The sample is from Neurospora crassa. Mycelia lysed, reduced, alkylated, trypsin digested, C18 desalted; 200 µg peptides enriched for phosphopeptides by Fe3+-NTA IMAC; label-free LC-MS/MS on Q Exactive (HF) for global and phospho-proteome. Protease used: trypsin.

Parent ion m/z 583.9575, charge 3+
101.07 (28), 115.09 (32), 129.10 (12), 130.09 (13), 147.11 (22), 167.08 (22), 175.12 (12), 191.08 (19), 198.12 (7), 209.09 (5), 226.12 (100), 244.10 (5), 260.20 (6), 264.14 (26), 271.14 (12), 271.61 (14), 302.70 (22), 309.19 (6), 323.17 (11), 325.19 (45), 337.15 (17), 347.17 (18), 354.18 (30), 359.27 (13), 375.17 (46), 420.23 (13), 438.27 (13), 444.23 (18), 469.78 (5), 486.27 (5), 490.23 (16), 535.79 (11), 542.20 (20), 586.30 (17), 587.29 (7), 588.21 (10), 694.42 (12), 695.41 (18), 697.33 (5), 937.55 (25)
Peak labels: y1 (147.11), y2 (260.20), y3 (359.27), y8 (937.55), b5 (588.21), y1-H2O (129.10), y1-NH3 (130.09), y6-NH3 (695.41), b2-H2O (209.09), b5-H3PO4 (490.23), imm(Q) (101.07)
Likeliest peptide: EPS[Phospho]PPPQPQQPQVIK
Assignment confidence: 90%
Formula: C75H121N20O26P
Theoretical neutral mass: 1748.8499 Da
Error: +0.5 ppm
Taxon: Neurospora crassa
Measured neutral mass: 1748.851 Da
Residues whose order the peaks leave open: E1-P5, P6-Q7, P8-Q12